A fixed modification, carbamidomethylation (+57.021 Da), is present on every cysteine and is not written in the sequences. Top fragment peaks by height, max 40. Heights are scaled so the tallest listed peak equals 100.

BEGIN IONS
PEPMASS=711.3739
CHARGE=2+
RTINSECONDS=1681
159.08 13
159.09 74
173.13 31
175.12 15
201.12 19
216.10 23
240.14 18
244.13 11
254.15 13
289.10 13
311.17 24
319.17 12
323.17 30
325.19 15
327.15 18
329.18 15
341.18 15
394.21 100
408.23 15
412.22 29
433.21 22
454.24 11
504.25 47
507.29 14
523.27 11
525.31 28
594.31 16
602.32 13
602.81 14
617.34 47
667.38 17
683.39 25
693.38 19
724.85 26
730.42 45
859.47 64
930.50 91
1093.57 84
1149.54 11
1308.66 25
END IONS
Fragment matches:
- y(1) +R, 175.12
- y(3) +SG, 319.17
- y(4) +N, 433.21
- y(5) +A, 504.25
- y(6) +L, 617.34
- y(7) +L, 730.42
- y(8) +E, 859.47
- y(9) +A, 930.50
- y(10) +Y, 1093.57
- y(12) +SQ, 1308.66
- b(2) +IS, 201.12
- b(3) +Q, 329.18
- y(11)-H2O 2+, 602.32
- y(11)-NH3 2+, 602.81
- b(3)-H2O, 311.17
- a(2), 173.13
- internal-SQ, 216.10
Ranked matches:
* ISQYAELLANSGR (very high)
Molecular formula: C61H100N18O21
Monoisotopic mass: 1420.7310 Da
Share of listed intensity explained: 52%
Backbone bonds with an ion: 11 of 12
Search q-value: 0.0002
Stretches of unproven order: S11-G12

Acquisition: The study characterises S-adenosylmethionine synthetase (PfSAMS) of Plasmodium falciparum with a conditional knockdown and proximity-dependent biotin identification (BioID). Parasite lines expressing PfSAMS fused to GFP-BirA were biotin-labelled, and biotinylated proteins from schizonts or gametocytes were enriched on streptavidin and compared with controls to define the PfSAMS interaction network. The sample: organism: Plasmodium falciparum; strain: NF54; extract: streptavidin pull-down of biotinylated proteins; method: nanoLC-MS/MS Orbitrap Exploris 480 DDA positive mode. The peptides result from digestion with trypsin. Dissociation method: HCD.